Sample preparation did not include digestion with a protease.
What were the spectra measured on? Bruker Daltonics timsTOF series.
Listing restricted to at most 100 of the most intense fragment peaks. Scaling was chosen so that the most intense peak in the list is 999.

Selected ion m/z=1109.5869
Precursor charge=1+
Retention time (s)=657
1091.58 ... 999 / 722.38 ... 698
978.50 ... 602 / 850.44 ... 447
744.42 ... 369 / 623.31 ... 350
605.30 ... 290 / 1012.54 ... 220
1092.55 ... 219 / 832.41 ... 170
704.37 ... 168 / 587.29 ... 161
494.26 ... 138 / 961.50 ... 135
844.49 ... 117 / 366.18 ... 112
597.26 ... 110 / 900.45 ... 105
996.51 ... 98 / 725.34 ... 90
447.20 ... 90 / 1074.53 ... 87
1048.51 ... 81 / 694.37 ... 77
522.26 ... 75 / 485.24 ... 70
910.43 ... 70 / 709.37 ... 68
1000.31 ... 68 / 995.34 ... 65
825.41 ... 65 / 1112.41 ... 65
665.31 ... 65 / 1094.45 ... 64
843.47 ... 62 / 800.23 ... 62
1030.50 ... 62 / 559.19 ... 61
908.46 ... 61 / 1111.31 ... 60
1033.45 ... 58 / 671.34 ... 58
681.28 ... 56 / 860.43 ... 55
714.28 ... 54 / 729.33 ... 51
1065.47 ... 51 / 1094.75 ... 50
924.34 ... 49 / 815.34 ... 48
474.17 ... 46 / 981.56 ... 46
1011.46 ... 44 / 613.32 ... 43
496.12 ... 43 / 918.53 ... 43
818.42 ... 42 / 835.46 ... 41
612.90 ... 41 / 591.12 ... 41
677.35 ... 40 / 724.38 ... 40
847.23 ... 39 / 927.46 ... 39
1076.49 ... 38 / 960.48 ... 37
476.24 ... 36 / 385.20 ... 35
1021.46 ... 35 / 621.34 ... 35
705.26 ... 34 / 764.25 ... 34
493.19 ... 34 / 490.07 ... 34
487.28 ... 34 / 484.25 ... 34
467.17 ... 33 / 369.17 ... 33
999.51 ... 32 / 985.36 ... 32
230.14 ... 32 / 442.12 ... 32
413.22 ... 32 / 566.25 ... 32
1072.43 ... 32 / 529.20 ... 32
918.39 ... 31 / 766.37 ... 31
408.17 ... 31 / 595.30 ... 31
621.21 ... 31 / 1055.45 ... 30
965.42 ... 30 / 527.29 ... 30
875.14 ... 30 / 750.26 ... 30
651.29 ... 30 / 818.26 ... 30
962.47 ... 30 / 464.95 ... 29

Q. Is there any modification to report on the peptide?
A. None to report.

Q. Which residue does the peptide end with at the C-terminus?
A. Leucine or isoleucine, symbol L/I.

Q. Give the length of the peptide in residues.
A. 9 amino acid residues.

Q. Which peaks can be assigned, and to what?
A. y4 487.28 | y6 +KE 744.42 | y7 +V 843.47 | b3 +EHV 366.18 | b4 +K 494.26 | b5 +E 623.31 | b6 +V 722.38 | b7 +Q 850.44 | b8 +Q 978.50 | b5-H2O 605.30 | b6-H2O 704.37 | b7-H2O 832.41 | b8-H2O 960.48 | a6 694.37 | precursor-H2O 1091.58 | precursor-NH3 1092.55 | int(EVQQ) 485.24

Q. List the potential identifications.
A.
1. EHVKEVQQL, confident, 99%

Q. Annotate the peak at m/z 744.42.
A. At m/z 744.42: y6, corresponding to the last 6 residues (KEVQQL), charge 1+.